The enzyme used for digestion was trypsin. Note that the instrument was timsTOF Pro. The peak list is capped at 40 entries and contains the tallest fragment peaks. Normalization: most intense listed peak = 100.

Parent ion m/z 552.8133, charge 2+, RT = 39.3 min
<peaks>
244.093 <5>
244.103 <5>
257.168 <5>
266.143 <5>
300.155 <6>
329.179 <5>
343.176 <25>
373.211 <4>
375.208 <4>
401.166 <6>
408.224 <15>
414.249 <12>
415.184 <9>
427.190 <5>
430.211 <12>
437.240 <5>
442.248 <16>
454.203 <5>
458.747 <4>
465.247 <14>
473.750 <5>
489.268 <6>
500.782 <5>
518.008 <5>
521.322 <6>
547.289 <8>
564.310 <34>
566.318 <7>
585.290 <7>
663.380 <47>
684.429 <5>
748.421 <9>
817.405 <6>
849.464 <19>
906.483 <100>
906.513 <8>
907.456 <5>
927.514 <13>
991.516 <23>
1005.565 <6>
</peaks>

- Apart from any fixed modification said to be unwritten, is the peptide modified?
  No, none to report.

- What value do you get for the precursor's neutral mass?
  A neutral mass of 1103.612 Da follows from (m/z − 1.00728) × 2.

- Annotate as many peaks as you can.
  [(408.224, "y3"), (465.247, "y4"), (564.310, "y5"), (663.380, "y6"), (849.464, "y7"), (906.483, "y8"), (1005.565, "y9"), (442.248, "b4"), (547.289, "y5-NH3"), (414.249, "a4"), (343.176, "int VGW")]

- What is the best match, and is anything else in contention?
  VVGWVVGFNK - 99%

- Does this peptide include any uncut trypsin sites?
  Missed cleavages: none.

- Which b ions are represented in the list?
  b4.

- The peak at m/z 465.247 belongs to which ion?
  m/z 465.247 is assigned as y4, that is, the last 4 residues (GFNK), charge 1+.